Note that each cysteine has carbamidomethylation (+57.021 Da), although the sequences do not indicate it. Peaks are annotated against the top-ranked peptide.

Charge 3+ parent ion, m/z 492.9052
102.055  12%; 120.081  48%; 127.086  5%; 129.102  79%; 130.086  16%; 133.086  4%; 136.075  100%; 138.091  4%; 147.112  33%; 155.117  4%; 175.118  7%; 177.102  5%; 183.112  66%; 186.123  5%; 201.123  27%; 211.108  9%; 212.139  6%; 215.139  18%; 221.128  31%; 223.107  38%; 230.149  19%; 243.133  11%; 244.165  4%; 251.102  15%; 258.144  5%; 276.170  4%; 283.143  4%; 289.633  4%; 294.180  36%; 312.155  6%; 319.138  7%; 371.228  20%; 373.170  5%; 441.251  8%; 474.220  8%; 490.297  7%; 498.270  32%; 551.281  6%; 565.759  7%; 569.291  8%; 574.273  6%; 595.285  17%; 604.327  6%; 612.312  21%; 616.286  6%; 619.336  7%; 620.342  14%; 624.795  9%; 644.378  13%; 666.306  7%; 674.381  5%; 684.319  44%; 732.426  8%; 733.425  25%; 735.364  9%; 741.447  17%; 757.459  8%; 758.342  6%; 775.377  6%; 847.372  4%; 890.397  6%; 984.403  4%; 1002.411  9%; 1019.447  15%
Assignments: immonium Y at 136.075, y1-H2O at 129.102, immonium F at 120.081, b6-H2O at 684.319, y2 at 294.180, y1 at 147.112, y4 at 498.270, y3 2+ at 221.128, a2 at 201.123, y5 at 612.312, internal TK at 230.149, y5-NH3 at 595.285, y1-NH3 at 130.086, y8 at 1019.447, a1 at 102.055, b2-H2O at 211.108, y10 2+ at 624.795, y8-NH3 at 1002.411, internal TKED at 474.220, y3 at 441.251, b5-H2O at 569.291, internal NGF at 319.138, y9-NH3 2+ at 565.759, internal TK-H2O at 212.139, b3-H2O at 312.155, y9 2+ at 574.273, y7 at 890.397, y6-NH3 at 758.342, y10-NH3 2+ at 616.286, y6 at 775.377, internal KED at 373.170, internal KE at 258.144, y2-H2O at 276.170
Best candidate: EVTKEDYNGFFK
Assignment confidence: 99%
Elemental formula: C68H97N15O22
Bonds covered: 10 of 11
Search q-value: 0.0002
Order taken from the database: E1-V2

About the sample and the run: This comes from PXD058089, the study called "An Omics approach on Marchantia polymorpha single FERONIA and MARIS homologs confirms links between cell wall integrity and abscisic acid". The sample comes from Marchantia polymorpha. Sample details: run type: fraction series; material: thallus with rhizoids; pooled conditions: Tak-1, Tak-2, Mpfer-1, Mpmri-1; extract: strong cation exchange fractionation; fraction: SCX fraction 6. The digesting enzyme was trypsin. The peptide ions were fragmented by HCD; the mass spectrometer was Q Exactive Plus.